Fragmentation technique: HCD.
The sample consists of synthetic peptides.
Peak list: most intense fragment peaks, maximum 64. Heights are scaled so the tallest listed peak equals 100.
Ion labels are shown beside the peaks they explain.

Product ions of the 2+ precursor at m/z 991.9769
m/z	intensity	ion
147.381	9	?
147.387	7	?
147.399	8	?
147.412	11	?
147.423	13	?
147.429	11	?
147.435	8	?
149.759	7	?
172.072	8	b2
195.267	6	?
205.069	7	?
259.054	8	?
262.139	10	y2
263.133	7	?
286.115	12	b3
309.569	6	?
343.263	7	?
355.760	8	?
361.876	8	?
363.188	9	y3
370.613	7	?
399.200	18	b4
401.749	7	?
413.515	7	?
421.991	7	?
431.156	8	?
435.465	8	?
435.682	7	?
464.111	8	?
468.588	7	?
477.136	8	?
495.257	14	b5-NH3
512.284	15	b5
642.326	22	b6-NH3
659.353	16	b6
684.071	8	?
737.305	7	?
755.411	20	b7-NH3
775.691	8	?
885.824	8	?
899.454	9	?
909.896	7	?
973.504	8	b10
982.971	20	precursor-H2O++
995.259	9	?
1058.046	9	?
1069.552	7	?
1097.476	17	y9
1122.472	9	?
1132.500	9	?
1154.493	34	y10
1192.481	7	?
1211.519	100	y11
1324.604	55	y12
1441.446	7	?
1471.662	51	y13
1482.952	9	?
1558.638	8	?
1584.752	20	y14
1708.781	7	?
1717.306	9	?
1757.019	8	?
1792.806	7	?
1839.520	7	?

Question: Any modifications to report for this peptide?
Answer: No, none.

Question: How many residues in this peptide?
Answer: Residues: 18.

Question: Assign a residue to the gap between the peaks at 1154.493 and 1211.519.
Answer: Taking the difference yields 57.026, in agreement with glycine (G), residue mass 57.021.

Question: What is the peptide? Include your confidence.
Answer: NGNLLFLGGSEEQNFTDK [99%]

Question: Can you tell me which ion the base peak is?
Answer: The ion at m/z 1211.519 is y11, corresponding to the last 11 residues (GGSEEQNFTDK), charge 1+.

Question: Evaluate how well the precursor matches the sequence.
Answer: The mass error is +0.6 ppm, as the calculated m/z is 991.9763.